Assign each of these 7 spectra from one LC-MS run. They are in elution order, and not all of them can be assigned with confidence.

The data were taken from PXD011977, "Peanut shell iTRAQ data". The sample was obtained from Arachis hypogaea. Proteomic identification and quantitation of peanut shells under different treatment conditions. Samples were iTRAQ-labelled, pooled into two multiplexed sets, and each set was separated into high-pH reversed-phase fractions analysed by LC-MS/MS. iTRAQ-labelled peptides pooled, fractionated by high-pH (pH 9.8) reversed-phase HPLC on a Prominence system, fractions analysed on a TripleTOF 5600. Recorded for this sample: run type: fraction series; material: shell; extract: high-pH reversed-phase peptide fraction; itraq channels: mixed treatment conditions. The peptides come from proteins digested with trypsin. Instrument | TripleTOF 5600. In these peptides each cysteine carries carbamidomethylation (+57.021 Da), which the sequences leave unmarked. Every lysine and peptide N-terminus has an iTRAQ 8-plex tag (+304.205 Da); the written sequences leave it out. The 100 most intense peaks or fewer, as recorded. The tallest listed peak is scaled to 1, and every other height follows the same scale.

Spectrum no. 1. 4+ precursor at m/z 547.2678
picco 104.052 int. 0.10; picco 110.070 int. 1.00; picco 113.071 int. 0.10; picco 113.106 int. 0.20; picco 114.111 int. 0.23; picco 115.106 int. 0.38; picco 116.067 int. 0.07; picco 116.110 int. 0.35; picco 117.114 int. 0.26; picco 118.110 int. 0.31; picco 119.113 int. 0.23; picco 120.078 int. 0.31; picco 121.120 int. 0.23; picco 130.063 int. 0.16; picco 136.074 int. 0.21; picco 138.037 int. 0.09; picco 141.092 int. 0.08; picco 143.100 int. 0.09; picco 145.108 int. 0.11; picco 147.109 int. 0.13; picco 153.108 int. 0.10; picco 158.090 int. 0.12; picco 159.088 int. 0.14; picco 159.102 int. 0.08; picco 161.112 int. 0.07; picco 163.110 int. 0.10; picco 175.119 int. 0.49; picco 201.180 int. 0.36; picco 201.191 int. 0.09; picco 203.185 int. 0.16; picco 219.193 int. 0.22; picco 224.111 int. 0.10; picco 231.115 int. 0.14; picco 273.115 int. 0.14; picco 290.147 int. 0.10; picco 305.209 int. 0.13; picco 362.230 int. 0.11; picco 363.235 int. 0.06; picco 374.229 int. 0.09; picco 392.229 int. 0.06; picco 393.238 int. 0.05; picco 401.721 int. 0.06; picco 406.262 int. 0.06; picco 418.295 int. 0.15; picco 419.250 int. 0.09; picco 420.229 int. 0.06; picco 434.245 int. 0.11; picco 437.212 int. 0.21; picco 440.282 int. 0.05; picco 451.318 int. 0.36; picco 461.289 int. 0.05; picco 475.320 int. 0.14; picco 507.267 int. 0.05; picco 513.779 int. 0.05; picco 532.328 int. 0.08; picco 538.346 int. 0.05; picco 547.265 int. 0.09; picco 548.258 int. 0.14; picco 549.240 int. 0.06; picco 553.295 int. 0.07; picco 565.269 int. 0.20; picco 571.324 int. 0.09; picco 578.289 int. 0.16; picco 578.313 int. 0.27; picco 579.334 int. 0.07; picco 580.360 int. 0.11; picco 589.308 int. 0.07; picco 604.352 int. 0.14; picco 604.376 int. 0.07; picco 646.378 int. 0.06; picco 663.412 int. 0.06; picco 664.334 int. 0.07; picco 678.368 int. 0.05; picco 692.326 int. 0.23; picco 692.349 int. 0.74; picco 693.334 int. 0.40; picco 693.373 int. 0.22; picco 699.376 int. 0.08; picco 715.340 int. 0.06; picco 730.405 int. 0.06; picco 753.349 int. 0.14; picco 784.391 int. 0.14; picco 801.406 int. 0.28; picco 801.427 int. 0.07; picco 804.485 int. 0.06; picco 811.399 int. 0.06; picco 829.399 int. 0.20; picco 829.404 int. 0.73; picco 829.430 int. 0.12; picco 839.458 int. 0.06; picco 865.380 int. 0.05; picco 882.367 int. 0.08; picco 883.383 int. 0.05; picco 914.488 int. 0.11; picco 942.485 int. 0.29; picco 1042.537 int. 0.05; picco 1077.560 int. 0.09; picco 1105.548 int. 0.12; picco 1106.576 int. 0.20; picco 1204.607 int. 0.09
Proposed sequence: SADNHLYVVEGMQFDR at M+1
Conf.: near certain
Fragment matches:
  104.052 imm M
  110.070 imm H
  113.106 reporter
  114.111 reporter
  115.106 reporter
  116.110 reporter
  117.114 reporter
  118.110 reporter
  119.113 reporter
  121.120 reporter
  136.074 imm Y
  158.090 y1-17
  175.119 y1
  273.115 y2-17
  290.147 y2
  305.209 cleaved tag
  437.212 y3
  565.269 y4
  578.313 b3
  692.349 b4
  801.406 a5
  811.399 b5-18
  829.404 b5
  882.367 y7
  942.485 b6
  1077.560 a7
  1105.548 b7
  1204.607 b8

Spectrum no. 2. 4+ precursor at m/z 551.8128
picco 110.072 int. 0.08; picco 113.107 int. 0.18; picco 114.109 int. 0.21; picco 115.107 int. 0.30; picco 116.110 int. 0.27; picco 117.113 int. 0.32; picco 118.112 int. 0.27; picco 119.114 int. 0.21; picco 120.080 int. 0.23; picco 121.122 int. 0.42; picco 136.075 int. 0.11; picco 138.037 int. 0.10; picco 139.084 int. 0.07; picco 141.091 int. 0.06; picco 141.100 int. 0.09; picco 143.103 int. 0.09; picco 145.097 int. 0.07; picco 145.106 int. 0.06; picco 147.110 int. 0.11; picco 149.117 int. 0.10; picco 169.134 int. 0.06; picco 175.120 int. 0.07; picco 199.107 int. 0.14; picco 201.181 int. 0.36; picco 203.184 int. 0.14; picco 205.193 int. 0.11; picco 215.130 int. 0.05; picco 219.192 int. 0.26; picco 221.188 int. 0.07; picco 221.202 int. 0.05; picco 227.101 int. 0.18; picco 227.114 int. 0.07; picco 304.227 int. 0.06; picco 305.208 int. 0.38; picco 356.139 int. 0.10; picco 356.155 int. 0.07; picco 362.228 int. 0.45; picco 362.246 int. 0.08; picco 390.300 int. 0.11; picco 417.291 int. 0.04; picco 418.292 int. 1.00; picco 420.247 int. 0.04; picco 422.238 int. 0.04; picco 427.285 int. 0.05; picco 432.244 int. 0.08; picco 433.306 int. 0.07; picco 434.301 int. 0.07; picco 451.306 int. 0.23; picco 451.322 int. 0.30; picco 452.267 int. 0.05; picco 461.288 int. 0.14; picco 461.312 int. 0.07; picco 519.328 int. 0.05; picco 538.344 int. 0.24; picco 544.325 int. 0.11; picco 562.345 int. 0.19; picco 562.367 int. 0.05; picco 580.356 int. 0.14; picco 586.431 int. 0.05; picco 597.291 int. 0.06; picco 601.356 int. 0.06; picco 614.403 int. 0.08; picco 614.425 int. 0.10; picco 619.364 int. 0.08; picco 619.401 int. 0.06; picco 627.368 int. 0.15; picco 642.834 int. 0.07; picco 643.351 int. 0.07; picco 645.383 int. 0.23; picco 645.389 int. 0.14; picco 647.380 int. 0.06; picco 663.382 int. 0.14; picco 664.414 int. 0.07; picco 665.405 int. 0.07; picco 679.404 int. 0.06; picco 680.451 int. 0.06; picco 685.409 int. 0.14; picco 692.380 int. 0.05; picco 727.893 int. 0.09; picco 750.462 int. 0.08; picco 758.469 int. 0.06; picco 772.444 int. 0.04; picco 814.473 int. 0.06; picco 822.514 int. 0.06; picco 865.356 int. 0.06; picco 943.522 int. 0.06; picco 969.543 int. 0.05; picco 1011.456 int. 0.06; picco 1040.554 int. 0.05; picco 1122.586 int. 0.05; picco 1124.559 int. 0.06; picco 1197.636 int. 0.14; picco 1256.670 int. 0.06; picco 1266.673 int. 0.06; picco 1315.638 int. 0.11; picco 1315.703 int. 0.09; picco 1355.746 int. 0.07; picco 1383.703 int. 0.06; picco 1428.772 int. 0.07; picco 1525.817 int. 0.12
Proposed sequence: GVTTIIGGGDSVAAVEK + a sodium ion in place of a proton (+21.982 Da) (site open)
Conf.: very likely
Fragment matches:
  113.107 reporter
  114.109 reporter
  115.107 reporter
  116.110 reporter
  117.113 reporter
  118.112 reporter
  119.114 reporter
  121.122 reporter
  362.228 b1
  433.306 a2
  451.322 y1
  562.345 b3
  580.356 y2
  645.389 b4-18
  750.462 y4
  758.469 b5-18
  1197.636 b10
  1266.673 b11-18
  1428.772 y12
  1525.817 b14

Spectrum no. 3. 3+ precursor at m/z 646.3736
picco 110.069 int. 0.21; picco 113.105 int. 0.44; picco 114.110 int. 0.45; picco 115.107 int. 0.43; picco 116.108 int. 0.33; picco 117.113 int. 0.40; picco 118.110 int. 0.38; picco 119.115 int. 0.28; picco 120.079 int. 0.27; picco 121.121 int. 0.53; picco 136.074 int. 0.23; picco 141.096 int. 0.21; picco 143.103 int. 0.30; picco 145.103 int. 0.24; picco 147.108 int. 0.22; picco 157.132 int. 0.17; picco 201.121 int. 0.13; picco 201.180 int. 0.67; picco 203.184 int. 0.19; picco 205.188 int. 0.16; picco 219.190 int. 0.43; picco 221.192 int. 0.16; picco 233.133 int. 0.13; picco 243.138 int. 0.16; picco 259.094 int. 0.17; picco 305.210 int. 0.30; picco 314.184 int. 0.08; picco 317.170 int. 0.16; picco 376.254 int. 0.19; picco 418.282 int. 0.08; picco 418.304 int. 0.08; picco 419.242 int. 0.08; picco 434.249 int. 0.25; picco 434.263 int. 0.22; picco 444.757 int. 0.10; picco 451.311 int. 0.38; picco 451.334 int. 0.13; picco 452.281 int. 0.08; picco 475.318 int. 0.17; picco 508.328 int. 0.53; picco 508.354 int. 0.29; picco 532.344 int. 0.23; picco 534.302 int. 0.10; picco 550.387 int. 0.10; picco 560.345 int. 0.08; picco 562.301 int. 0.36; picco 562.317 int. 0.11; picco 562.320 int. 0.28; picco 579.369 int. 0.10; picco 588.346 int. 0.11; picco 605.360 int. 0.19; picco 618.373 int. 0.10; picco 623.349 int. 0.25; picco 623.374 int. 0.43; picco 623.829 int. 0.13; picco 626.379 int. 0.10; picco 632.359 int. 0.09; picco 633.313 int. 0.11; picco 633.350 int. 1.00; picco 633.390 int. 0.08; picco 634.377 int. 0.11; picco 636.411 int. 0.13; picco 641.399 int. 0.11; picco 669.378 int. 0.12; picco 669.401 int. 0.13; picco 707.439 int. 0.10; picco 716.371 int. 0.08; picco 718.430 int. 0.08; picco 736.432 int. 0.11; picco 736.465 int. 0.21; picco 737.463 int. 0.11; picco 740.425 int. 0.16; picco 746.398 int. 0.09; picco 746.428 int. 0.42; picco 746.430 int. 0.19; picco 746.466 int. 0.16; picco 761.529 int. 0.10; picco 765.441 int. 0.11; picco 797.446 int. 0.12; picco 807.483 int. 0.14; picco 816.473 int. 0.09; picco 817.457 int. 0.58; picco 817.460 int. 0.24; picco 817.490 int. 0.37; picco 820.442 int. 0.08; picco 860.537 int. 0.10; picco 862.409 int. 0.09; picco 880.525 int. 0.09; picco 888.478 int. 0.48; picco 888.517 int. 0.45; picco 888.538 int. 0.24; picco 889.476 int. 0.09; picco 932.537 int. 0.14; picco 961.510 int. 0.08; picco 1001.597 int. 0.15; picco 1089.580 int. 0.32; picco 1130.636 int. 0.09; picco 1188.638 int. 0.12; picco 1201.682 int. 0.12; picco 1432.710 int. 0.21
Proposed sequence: EQALAALEAIN(+0.98)GK
Conf.: near certain
Fragment matches:
  113.105 reporter
  114.110 reporter
  115.107 reporter
  116.108 reporter
  117.113 reporter
  118.110 reporter
  119.115 reporter
  121.121 reporter
  305.210 cleaved tag
  434.249 b1
  451.311 y1
  562.317 b2
  605.360 a3
  623.374 y3
  633.350 b3
  736.465 y4
  737.463 y4 13C
  746.430 b4
  807.483 y5
  817.460 b5
  888.517 b6
  1001.597 b7
  1130.636 b8
  1201.682 b9

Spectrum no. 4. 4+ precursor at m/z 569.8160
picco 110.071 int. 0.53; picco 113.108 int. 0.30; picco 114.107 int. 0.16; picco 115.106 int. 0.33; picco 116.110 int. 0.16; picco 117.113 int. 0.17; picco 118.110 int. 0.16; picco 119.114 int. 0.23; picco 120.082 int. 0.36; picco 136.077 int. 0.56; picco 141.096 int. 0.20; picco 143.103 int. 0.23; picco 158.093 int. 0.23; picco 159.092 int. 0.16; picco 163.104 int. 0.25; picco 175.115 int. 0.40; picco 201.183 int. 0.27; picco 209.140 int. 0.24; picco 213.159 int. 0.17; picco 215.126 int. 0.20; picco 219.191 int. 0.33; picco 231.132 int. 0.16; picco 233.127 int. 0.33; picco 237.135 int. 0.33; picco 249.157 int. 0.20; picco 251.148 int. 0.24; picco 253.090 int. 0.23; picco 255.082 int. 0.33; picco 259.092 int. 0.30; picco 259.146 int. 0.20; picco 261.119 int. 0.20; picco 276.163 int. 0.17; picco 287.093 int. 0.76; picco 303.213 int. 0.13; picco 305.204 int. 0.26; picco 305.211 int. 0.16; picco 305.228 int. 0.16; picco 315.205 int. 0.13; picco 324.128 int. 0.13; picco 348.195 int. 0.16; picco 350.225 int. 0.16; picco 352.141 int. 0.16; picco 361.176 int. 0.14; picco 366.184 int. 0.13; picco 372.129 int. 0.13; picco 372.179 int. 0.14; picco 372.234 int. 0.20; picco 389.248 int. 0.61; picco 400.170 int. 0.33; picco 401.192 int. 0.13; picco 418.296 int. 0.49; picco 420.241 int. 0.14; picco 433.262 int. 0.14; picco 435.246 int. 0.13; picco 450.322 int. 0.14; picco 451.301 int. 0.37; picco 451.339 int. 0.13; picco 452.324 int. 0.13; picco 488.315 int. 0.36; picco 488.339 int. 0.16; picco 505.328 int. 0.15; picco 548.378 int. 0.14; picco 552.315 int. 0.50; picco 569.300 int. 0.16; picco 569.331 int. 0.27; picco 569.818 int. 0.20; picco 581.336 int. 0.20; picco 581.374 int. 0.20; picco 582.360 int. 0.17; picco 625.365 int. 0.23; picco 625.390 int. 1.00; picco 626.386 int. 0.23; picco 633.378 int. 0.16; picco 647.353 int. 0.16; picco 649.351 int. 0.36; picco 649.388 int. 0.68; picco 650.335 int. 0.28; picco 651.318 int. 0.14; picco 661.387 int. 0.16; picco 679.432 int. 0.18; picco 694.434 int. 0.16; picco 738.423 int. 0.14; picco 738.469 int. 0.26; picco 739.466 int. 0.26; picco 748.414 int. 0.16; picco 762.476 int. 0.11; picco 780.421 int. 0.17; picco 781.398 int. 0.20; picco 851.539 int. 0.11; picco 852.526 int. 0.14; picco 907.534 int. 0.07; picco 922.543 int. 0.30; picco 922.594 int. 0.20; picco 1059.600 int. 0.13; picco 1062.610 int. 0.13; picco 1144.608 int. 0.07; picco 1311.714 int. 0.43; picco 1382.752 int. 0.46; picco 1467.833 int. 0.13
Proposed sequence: LYILDHHDALMPYLTR at M+1
Conf.: very likely
Fragment matches:
  110.071 imm H
  113.108 reporter
  114.107 reporter
  115.106 reporter
  116.110 reporter
  117.113 reporter
  118.110 reporter
  119.114 reporter
  136.077 imm Y
  158.093 y1-17
  175.115 y1
  276.163 y2
  305.211 cleaved tag
  324.128 internal-HDA
  389.248 y3
  418.296 b1
  552.315 y4
  647.353 b8-18^2
  694.434 b3
  748.414 b10^2
  780.421 y6
  922.543 b5
  1059.600 b6
  1311.714 b8
  1382.752 b9

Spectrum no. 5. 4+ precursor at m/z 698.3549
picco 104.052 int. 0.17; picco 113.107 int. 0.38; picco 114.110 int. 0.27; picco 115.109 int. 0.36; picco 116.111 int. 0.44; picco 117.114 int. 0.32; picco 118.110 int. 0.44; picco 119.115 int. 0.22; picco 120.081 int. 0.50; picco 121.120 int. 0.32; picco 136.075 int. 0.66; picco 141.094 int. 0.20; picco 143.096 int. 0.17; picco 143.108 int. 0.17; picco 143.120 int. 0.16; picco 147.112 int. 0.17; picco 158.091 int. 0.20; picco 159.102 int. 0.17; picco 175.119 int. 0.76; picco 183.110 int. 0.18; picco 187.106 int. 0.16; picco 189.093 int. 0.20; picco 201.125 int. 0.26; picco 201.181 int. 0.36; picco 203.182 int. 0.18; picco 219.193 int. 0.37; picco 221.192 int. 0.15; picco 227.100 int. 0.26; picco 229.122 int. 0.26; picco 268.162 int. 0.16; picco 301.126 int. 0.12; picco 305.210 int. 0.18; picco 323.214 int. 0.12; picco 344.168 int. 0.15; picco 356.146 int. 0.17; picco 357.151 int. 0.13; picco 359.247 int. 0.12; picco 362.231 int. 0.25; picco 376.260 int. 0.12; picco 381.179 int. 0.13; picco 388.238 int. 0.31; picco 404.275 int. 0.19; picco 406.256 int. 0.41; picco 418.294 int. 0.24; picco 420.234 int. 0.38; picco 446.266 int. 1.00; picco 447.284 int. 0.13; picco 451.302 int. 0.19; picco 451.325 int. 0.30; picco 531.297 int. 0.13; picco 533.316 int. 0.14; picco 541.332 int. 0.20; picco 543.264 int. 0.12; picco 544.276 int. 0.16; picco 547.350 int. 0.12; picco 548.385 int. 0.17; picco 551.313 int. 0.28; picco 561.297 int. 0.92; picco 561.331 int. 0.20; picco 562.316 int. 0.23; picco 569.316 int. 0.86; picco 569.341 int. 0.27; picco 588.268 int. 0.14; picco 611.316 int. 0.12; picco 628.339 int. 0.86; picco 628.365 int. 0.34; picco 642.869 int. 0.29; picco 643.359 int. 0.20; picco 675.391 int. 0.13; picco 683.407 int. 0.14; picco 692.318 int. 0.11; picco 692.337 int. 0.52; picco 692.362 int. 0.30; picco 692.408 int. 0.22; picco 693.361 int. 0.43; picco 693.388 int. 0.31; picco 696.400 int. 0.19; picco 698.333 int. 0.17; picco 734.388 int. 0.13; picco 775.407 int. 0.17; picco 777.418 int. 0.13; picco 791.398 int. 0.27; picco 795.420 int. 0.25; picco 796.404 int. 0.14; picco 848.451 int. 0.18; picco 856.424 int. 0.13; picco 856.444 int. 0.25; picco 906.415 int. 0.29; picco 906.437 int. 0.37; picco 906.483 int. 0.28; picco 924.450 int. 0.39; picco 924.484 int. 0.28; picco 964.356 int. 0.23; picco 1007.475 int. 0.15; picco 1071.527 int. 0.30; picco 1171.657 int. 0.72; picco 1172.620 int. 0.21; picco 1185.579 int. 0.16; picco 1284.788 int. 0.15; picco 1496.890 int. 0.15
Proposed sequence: TYPEEM(+15.99)IQTGISTIDVMN(+0.98)SIAR
Conf.: near certain
Fragment matches:
  104.052 imm M
  113.107 reporter
  114.110 reporter
  115.109 reporter
  116.111 reporter
  117.114 reporter
  118.110 reporter
  119.115 reporter
  121.120 reporter
  136.075 imm Y
  158.091 y1-17
  175.119 y1
  305.210 cleaved tag
  356.146 internal-PEE
  359.247 y3
  406.256 b1
  446.266 y4
  541.332 a2
  544.276 y5-17
  551.313 b2-18
  561.297 y5
  569.316 b2
  692.337 y6
  777.418 b4-18
  791.398 y7
  795.420 b4
  906.437 y8
  924.450 b5

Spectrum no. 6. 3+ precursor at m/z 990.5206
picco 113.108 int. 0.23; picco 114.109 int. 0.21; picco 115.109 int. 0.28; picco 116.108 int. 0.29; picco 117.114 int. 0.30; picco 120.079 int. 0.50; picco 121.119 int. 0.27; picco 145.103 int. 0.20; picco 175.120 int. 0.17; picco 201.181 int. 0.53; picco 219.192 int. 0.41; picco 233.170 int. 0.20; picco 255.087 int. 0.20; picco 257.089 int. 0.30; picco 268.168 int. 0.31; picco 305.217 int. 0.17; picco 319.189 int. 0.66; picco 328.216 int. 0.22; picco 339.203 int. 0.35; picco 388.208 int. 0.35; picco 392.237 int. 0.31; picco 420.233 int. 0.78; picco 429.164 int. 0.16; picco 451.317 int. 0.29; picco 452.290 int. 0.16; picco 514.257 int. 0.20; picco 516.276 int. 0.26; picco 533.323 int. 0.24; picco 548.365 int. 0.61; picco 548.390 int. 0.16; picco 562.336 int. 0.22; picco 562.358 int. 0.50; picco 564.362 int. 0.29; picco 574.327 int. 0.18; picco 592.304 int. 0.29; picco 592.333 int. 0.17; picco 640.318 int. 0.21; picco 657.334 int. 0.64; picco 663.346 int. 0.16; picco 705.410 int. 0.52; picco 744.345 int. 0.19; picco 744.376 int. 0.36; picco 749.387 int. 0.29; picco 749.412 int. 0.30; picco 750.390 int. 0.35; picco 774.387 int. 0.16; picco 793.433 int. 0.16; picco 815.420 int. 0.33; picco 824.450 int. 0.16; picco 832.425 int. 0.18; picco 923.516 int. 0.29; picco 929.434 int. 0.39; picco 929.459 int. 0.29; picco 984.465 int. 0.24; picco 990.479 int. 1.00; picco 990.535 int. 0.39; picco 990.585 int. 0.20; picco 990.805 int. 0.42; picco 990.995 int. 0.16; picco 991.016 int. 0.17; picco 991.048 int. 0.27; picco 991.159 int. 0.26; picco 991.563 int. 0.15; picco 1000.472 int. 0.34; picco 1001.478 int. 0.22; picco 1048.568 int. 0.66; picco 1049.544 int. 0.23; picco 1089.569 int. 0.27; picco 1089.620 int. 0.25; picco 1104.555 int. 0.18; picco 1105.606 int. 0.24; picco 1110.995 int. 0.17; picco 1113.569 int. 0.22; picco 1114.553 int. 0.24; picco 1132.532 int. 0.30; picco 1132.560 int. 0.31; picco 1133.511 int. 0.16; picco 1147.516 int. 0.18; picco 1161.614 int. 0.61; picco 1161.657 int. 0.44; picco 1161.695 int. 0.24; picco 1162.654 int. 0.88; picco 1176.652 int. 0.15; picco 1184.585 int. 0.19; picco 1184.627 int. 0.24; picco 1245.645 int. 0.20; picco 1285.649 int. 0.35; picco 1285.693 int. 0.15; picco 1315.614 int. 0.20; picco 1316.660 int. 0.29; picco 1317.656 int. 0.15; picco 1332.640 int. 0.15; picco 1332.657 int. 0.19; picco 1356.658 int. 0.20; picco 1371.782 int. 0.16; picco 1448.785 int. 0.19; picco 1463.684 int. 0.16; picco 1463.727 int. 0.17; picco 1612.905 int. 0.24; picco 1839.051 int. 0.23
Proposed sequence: DATISQQIPIGALATALANASPEQQR at M+1
Conf.: likely
Fragment matches:
  113.108 reporter
  114.109 reporter
  115.109 reporter
  116.108 reporter
  117.114 reporter
  121.119 reporter
  175.120 y1
  268.168 internal-PIG
  339.203 internal-QIP
  420.233 b1
  452.290 internal-QIPI
  592.333 b3
  640.318 y5-17
  657.334 y5
  705.410 b4
  744.376 y6
  929.434 y8
  1000.472 y9
  1001.478 y9 13C
  1048.568 b7
  1113.569 y10
  1161.657 b8
  1162.654 b8 13C
  1184.585 y11
  1285.649 y12
  1371.782 b10
  1612.905 b13
  1839.051 b16-17

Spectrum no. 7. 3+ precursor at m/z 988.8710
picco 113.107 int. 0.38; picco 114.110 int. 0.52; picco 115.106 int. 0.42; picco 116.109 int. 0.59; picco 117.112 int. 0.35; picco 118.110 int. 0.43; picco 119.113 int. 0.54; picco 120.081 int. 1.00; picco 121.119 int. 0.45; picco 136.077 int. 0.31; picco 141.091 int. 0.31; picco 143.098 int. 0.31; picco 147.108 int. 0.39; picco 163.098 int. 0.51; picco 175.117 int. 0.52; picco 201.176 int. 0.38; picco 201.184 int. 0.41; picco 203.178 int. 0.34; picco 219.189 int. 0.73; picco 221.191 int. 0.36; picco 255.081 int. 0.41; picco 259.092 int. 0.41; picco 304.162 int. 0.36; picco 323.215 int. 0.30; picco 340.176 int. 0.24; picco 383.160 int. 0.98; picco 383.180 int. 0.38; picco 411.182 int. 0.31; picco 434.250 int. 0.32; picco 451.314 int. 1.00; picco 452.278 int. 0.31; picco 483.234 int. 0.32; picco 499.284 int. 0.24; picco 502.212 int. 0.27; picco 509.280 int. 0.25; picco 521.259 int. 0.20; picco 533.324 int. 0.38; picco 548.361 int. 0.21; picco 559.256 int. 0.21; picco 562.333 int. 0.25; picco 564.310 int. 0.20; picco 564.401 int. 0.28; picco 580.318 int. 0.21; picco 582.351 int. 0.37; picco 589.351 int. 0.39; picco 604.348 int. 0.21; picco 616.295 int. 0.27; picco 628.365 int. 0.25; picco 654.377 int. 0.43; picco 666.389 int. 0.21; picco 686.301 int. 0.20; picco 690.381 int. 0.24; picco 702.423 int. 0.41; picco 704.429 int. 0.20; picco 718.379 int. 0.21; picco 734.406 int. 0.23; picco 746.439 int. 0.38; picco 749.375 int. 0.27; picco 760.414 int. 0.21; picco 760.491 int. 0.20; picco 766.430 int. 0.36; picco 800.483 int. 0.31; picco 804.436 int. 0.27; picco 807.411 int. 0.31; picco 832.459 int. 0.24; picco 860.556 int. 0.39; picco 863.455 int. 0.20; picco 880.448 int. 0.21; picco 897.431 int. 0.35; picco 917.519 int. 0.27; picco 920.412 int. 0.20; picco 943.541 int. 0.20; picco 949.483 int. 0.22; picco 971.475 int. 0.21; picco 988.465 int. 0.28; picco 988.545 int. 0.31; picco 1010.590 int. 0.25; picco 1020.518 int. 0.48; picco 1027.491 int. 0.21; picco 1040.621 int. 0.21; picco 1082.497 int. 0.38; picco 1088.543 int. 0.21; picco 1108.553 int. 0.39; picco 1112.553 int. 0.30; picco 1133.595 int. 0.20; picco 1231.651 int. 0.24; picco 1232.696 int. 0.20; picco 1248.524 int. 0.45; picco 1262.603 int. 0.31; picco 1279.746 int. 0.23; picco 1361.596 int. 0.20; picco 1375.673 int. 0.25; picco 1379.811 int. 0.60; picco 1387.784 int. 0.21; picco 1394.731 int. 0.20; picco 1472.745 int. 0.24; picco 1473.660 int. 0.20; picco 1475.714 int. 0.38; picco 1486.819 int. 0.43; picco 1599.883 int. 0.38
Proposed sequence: unknown